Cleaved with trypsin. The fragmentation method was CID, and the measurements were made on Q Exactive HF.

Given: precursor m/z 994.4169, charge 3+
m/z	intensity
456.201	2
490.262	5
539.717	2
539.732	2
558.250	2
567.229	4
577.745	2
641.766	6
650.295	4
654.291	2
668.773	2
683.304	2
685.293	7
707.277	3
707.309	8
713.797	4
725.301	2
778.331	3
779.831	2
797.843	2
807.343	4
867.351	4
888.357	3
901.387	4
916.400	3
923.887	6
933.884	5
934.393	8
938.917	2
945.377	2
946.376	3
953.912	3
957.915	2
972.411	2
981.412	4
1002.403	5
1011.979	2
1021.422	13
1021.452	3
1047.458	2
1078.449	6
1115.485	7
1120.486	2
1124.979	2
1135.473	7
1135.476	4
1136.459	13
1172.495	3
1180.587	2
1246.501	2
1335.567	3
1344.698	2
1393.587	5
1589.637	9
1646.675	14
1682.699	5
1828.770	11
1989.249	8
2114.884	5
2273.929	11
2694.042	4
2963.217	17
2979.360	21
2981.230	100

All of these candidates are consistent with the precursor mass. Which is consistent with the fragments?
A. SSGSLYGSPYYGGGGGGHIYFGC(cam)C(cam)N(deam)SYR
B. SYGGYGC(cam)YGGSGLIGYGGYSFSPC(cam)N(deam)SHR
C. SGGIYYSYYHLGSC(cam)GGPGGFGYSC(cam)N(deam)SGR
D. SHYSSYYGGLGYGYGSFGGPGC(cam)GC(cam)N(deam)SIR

Pick D, SHYSSYYGGLGYGYGSFGGPGC(cam)GC(cam)N(deam)SIR. b and y ions with a match: 0 for A, 2 for B, 1 for C and 28 for D.

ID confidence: fairly confident
What each peak is: 490.262 y4, 539.717 y10²⁺, 558.250 b10²⁺, 577.745 b11-H2O²⁺, 641.766 y12²⁺, 650.295 y5, 685.293 y13²⁺, 707.277 b6-H2O, 707.309 y6, 713.797 y14²⁺, 725.301 b6, 778.331 b14²⁺, 797.843 b15-H2O²⁺, 867.351 y7, 888.357 b7, 923.887 b17²⁺, 933.884 y18²⁺, 934.393 y18²⁺ iso1, 945.377 b8, 981.412 y19-H2O²⁺, 1002.403 b9, 1021.422 y9, 1047.458 y21²⁺, 1078.449 y10, 1115.485 b10, 1135.473 y11, 1172.495 b11, 1246.501 b24²⁺, 1335.567 b12, 1589.637 y15, 1646.675 y16, 1828.770 b17-H2O, 2114.884 b21, 2694.042 b26, 2981.230 p